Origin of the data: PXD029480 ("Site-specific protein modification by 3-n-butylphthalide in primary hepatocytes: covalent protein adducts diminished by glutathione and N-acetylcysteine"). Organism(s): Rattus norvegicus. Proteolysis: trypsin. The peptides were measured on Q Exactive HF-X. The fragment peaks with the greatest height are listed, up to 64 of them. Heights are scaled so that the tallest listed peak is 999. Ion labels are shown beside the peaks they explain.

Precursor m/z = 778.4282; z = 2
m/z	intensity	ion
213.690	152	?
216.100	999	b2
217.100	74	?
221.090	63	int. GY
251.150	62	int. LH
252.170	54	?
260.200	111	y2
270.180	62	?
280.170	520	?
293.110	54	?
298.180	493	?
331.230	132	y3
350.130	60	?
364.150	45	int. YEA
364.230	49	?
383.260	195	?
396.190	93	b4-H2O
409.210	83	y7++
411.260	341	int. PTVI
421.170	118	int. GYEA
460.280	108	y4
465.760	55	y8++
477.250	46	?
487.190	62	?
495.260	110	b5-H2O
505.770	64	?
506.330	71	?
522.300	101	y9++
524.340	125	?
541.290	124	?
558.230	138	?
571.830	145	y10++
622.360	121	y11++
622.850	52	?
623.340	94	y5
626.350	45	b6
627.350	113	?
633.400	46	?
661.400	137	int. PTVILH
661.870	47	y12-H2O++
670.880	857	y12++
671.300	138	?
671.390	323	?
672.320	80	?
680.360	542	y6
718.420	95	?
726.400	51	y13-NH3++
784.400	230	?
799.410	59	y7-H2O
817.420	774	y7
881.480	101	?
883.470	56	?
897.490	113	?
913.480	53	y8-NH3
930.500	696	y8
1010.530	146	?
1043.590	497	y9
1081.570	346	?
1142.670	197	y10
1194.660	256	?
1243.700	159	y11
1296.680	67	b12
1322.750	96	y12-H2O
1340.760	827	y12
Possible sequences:
1. SQPTVILHGYEAIK 99%
Modifications: none
Molecular formula: C71H114N18O21
Precursor mass error: +0.8 ppm
Bond coverage: 11 of 13
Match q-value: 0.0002
Measured neutral mass: 1554.842 Da